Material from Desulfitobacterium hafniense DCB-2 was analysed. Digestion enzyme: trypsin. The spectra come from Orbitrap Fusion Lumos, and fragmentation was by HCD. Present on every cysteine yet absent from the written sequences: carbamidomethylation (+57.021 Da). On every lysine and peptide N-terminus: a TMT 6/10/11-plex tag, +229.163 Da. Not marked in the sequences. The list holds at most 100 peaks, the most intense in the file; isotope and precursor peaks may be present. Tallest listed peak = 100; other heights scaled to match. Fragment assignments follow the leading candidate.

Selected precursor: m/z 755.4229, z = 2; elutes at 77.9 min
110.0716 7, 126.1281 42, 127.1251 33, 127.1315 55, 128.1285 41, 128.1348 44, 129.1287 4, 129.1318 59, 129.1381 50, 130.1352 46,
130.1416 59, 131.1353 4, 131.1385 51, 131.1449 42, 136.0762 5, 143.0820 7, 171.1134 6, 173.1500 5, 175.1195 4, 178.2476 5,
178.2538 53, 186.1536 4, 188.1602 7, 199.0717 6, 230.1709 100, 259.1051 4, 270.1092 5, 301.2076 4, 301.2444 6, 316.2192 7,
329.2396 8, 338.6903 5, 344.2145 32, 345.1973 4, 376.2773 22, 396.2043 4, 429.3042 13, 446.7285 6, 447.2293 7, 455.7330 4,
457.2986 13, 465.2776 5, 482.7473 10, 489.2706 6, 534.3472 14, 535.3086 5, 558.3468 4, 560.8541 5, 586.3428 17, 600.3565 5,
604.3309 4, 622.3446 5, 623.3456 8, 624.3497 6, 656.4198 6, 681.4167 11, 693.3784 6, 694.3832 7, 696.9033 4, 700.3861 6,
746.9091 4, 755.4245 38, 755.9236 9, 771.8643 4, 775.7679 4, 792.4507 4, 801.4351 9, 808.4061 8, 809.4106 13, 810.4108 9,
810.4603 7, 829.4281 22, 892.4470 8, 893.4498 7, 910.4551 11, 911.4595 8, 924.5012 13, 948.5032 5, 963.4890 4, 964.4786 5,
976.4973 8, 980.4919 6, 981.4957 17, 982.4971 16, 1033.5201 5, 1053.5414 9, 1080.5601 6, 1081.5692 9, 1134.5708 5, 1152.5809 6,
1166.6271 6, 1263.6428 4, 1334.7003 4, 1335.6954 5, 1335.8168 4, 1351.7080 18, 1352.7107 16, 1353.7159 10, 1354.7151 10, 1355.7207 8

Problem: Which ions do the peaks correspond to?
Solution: y1 (376.2773), y3 (534.3472), y4 (681.4167), y5 (810.4603), y6 (924.5012), y7 (1053.5414), y8 (1166.6271), b1 (344.2145), b2 (457.2986), b3 (586.3428), b4 (700.3861), b5 (829.4281), b6 (976.4973), b7 (1033.5201), b8 (1134.5708), y5-H2O (792.4507), a1 (316.2192), a2 (429.3042), a3 (558.3468), a5 (801.4351), a6 (948.5032), prec-NH3 2+ (746.9091), prec 2+ (755.4245), whole tag (230.1709), reporter (126.1281), reporter (127.1251), reporter (127.1315), reporter (128.1285), reporter (128.1348), reporter (129.1287), reporter (129.1318), reporter (129.1381), reporter (130.1352), reporter (130.1416), reporter (131.1353), reporter (131.1385), reporter (131.1449), prec 2+ isotope (755.9236)

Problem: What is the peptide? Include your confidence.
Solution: NLENEFGTK [secure]

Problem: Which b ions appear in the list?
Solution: b1, b2, b3, b4, b5, b6, b7 and b8.

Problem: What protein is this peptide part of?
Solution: Transcriptional regulator, LysR family (Dhaf_1148, B8G0Z2), residues 38 to 46.